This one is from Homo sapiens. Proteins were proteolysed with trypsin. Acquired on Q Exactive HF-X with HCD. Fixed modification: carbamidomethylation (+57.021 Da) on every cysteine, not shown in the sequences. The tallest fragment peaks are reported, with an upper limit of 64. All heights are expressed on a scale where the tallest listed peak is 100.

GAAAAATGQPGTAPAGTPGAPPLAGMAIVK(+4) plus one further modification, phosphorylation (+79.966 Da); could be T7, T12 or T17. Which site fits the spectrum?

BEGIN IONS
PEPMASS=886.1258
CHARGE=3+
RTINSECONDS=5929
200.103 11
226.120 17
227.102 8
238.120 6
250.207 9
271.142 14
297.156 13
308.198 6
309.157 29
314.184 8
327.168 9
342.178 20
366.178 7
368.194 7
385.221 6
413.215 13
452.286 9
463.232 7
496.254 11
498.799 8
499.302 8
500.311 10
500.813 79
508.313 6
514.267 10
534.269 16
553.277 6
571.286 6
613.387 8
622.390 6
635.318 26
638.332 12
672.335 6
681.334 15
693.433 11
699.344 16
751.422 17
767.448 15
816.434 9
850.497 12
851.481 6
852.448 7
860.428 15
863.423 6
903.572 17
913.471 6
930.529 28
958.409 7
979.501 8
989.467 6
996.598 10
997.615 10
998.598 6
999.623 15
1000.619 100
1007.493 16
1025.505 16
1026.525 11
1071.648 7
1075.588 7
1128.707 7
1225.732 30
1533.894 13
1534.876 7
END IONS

The peptide is GAAAAATGQPGTAPAGT(ph)PGAPPLAGMAIVK(+4); the site is T17. For y17^2+ at 816.434 and b13 at 1025.505, T17 gives a match and placement on T12 gives none. On the basis of b7 at 514.267, b9 at 699.344 and b13 at 1025.505, the site that fits is T17, not T7.

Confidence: 0.99
Interpreted peaks: 200.103 = b3; 226.120 = int QP; 250.207 = y2; 271.142 = b4; 297.156 = int APAG; 308.198 = int PPL; 314.184 = a5; 327.168 = int PGTA; 342.178 = b5; 385.221 = a6; 413.215 = b6; 452.286 = y9^2+; 496.254 = b7-H2O; 500.813 = y10^2+; 514.267 = b7; 553.277 = b8-H2O; 571.286 = b8; 622.390 = y6; 681.334 = b9-H2O; 693.433 = y7; 699.344 = b9; 767.448 = y17-H3PO4^2+; 816.434 = y17^2+; 903.572 = y9; 930.529 = y21-H3PO4^2+; 1000.619 = y10; 1007.493 = b13-H2O; 1025.505 = b13; 1071.648 = y11; 1225.732 = y13; 1533.894 = y17-H3PO4